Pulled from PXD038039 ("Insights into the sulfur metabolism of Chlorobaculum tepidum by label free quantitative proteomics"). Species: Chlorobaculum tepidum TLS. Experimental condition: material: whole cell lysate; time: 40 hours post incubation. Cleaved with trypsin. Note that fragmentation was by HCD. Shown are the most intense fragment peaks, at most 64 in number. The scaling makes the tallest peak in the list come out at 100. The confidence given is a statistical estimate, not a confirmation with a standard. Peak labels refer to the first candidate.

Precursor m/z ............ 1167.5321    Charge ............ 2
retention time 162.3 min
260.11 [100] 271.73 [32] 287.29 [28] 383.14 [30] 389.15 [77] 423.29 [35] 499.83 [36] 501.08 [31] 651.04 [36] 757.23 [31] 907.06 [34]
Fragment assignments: b2 = 260.11, b3 = 389.15
Possible identities:
1. MQEVYDANFENDSLEALFAK - possible